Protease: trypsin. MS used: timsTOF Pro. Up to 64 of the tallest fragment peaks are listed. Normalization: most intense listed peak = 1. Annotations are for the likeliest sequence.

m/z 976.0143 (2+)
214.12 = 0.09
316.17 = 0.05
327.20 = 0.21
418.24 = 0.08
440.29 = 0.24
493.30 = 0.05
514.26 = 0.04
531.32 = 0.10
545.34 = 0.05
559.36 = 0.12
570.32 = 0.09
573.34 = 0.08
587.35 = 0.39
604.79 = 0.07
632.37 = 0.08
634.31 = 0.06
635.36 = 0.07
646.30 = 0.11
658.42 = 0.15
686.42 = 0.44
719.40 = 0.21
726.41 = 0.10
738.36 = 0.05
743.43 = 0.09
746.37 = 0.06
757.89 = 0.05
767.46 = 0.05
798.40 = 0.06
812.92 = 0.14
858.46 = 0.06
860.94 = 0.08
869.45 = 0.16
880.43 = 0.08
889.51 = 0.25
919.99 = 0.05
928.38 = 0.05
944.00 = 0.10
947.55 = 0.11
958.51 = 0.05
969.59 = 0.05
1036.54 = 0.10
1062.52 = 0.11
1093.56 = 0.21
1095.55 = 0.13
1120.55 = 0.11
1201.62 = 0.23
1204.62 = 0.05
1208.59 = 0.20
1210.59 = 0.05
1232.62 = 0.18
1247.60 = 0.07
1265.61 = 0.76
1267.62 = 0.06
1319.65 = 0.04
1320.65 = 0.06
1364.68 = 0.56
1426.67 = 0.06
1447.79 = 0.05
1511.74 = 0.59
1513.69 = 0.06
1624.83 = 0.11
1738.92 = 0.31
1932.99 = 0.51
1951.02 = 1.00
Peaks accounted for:
* 418.24 = y4
* 531.32 = y5 +L
* 632.37 = y6 +T
* 719.40 = y7 +S
* 889.51 = y9 +GI
* 1036.54 = y10 +M(+15.99)
* 1093.56 = y11 +G
* 1208.59 = y12 +D
* 1265.61 = y13 +G
* 1364.68 = y14 +V
* 1511.74 = y15 +F
* 1624.83 = y16 +L
* 812.92 = y16++
* 869.45 = y17++ +I
* 214.12 = b2 +NV
* 327.20 = b3 +I
* 440.29 = b4 +L
* 587.35 = b5 +F
* 686.42 = b6 +V
* 858.46 = b8 +GD
* 1062.52 = b10 +GM(+15.99)
* 1232.62 = b12 +GI
* 1319.65 = b13 +S
* 1247.60 = y13-H2O
* 860.94 = y17-NH3++
* 570.32 = b5-NH3
* 726.41 = b7-NH3
* 559.36 = a5
* 658.42 = a6
* 1951.02 = prec
* 1320.65 = b13 13C
ID: NVILFVGDGM(+15.99)GISTLTAAR
How sure: near certain
Mods: oxidation on M10
Formula: C85H143N23O27S
Monoisotopic mass: 1950.0244 Da
Precursor error: -5.3 ppm
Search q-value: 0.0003
Order not shown by the fragments: N1-V2, G11-I12, T16-R19